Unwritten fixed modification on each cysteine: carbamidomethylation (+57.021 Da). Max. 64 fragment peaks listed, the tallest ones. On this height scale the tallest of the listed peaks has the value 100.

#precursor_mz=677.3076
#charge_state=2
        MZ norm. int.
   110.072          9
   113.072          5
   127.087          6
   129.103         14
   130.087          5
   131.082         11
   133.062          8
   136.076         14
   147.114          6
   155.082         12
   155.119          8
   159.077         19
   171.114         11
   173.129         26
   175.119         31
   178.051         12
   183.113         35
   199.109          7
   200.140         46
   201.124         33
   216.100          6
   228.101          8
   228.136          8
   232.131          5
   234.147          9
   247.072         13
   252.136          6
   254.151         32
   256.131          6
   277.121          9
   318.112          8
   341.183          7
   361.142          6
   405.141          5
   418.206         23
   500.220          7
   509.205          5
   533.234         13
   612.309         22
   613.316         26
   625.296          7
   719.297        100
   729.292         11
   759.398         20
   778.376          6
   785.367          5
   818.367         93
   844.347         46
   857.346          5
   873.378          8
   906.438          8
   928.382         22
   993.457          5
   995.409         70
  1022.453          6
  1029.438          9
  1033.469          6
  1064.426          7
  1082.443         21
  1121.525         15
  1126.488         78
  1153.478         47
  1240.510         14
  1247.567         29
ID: NLPTAQGYCDSK
Probability: 99%
Alternatives: none
Theoretical neutral mass: 1352.6031 Da
Share of listed intensity explained: 20%
Observed mass: 1352.601 Da
Interpreted peaks:
- y10, 1126.49
- a2, 200.14
- y8, 928.38
- Imm-Y, 136.08
- y1-H2O, 129.10
- y6, 729.29
- y2, 234.15
- y9, 1029.44
- b2, 228.14
- y1, 147.11
- y4, 509.21
- y1-NH3, 130.09
- y7, 857.35

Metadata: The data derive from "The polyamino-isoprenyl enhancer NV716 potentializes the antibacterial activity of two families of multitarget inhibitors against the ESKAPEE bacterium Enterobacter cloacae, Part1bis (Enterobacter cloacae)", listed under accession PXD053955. Sample origin: Enterobacter cloacae. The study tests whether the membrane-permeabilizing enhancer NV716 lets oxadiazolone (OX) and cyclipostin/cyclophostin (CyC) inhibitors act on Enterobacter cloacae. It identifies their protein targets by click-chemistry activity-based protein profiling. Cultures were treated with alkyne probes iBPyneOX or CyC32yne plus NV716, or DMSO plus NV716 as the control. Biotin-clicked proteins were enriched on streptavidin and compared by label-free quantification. Conditions of this sample: strain: ATCC 23355; material: cell lysate; extract: streptavidin enrichment of click-labelled proteins. The peptides result from digestion with trypsin. Data were collected on Q Exactive Plus. Note that fragments of known charge are reported as if singly charged.